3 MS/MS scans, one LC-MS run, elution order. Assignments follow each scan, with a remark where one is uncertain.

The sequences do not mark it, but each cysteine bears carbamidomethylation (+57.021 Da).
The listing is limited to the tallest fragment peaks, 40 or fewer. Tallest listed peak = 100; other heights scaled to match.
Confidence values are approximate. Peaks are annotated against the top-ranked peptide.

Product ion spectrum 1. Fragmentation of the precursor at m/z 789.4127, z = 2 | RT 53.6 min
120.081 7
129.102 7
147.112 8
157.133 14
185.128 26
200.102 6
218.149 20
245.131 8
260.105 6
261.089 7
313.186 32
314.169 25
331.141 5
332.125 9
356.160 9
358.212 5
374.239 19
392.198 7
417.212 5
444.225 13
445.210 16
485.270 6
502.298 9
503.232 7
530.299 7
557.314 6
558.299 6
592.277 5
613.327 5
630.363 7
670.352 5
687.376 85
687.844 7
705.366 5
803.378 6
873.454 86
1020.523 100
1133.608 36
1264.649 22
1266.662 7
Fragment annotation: F immonium 120.08 | y1-18 129.10 | y1 147.11 | a2 157.13 | b2 185.13 | y2 218.15 | int. ML 245.13 | int. Q[+0.9840]M 261.09 | b3 314.17 | int. AQ[+0.9840]M 332.13 | y4 374.24 | int. MLF 392.20 | a4 417.21 | b4 445.21 | y5-17 485.27 | y5 502.30 | a5 530.30 | b5 558.30 | y6-17 613.33 | y7-17 670.35 | y7 687.38 | b6 705.37 | y8 873.45 | y9 1020.52 | y10 1133.61 | y11 1264.65
Peptide: LAQ[+0.9840]MLFWGQQGVAK
Match confidence: 0.60
Runners-up: LAQMLFWGQQGVAK with an M+1 precursor 0.40
Neutral mass: 1576.811 Da

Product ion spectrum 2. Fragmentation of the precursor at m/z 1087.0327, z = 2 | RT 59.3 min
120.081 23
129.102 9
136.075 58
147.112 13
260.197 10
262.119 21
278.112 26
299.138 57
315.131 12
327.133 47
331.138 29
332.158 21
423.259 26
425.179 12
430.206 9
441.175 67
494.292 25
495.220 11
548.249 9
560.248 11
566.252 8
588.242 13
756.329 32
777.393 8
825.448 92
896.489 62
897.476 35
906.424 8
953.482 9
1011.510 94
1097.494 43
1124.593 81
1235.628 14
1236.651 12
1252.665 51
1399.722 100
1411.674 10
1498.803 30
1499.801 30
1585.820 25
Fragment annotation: F immonium 120.08 | y1-18 129.10 | Y immonium 136.08 | y1 147.11 | y2 260.20 | int. NF 262.12 | int. YN 278.11 | a2 299.14 | b2 327.13 | int. PSF 332.16 | y3 423.26 | int. YNF 425.18 | b3 441.18 | y4 494.29 | a4 560.25 | b4 588.24 | b6-18 756.33 | y7 825.45 | y8 896.49 | y9 1011.51 | y10 1124.59 | y11-17 1235.63 | y11 1252.67 | y12 1399.72 | y13 1498.80 | y13 isotope 1499.80 | y14 1585.82
Peptide: YYNFSVFQIDAPSFAYLK
Match confidence: 0.99
Runners-up: none
PTMs: none; Theoretical neutral mass: 2172.0568 Da; Neutral mass: 2172.051 Da

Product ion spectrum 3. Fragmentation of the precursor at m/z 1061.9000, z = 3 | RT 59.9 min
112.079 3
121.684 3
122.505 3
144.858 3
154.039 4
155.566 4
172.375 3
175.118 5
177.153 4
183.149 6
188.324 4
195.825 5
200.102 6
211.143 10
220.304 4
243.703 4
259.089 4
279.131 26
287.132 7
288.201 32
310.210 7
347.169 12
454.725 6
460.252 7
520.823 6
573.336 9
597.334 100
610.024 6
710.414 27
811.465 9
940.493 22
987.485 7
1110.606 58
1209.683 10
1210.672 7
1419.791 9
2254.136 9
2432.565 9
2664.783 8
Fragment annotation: y1 175.12 | int. PL-28 183.15 | b2 200.10 | int. PL 211.14 | int. EE 259.09 | int. TGQ 287.13 | y2 288.20 | int. PLV 310.21 | b3 347.17 | b4 460.25 | b5 573.34 | y5 597.33 | y6 710.41 | y7 811.47 | y10 1110.61 | y11 1209.68
Peptide: AQFLIQEEFNKETGQPLVGIETLPPDLR with an M+1 precursor
Match confidence: 0.90
Runners-up: none
PTMs: none; Theoretical neutral mass: 3181.6659 Da; Neutral mass: 3182.678 Da (M+1 peak)

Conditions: Sample from Homo sapiens. Enzymatic digestion was performed using trypsin. The technique used to fragment the peptides was HCD.